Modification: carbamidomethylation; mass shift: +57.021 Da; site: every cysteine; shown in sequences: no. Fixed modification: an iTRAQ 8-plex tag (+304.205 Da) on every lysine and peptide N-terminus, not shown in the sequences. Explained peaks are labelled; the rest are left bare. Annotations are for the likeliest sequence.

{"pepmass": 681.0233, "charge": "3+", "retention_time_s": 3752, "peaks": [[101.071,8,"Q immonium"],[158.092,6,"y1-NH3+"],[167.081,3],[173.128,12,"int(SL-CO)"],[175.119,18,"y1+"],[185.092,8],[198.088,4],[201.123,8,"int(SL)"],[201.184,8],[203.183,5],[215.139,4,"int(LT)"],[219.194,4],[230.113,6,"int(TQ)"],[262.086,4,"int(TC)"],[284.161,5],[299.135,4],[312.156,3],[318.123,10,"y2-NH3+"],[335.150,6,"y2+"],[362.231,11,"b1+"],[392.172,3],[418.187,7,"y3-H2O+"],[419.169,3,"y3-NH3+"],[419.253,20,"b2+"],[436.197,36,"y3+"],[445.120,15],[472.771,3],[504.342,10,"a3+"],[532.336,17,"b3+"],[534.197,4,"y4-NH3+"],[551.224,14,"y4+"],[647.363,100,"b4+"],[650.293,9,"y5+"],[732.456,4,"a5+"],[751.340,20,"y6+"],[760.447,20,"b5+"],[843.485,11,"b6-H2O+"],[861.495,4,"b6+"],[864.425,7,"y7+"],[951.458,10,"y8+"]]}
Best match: GGLDLTTQSLTVDTCR - very strong
Modified residues: only the fixed ones
Calculated monoisotopic mass: 2040.0464 Da
Precursor mass error: +0.8 ppm
Explained intensity: 85%
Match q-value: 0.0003

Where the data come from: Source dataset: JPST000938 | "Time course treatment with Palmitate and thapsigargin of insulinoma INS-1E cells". Biological source: Rattus rattus. Experimental condition: material: INS-1E insulinoma cells; strain: INS-1E. Protease for the digest: trypsin. MS/MS on LTQ Orbitrap Velos, fragmentation by HCD.